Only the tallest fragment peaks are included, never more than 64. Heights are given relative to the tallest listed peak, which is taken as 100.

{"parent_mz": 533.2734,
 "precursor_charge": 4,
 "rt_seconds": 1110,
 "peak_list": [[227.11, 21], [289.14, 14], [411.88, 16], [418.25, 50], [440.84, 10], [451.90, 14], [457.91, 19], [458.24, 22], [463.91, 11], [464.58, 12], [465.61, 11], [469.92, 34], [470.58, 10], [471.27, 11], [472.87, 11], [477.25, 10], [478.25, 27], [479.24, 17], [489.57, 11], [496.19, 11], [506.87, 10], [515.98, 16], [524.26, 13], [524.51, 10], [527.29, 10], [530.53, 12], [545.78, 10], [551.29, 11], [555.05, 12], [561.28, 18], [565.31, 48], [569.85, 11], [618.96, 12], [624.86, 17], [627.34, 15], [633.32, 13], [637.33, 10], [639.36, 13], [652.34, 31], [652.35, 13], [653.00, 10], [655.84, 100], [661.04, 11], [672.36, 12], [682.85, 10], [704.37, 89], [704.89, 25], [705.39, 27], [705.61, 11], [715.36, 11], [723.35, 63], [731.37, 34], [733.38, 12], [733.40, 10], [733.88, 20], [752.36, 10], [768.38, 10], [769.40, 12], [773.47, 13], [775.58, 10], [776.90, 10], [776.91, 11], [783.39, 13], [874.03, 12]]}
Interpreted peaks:
418.25: y4
565.31: y5 +F
652.34: y6 +S
627.34: y12²⁺
655.84: y13²⁺ +G
704.37: y14²⁺ +P
469.92: y14³⁺
478.25: b4
723.35: b7 +TSG
464.58: b14³⁺
783.39: b16²⁺ +SS
227.11: b2-NH3
561.28: b5-H2O
731.37: b15-NH3²⁺
First choice: SRSFTSGPGARISSSSFSRVG, 90%
Modifications: none | Calculated monoisotopic mass: 2129.0614 Da | Precursor error: +1.5 ppm | Backbone bonds with an ion: 8 of 20 | Source protein: Keratin, type II cytoskeletal 8 (Krt8, P11679) | Measured neutral mass: 2129.064 Da

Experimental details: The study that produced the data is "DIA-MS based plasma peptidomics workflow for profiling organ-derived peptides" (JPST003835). The sample was obtained from Mus musculus. Endogenous peptide extraction from mouse plasma (6 µL equivalent) and organs (400 µg equivalent); timsTOF HT LC-MS with DDA and DIA acquisition; some liver DDA runs compare precursor charge ranges 1-5 and 2-5. Recorded for this sample: material: pancreas; extract: endogenous peptide extract. Note that the peptides were measured with no protease digestion. Which instrument? timsTOF HT.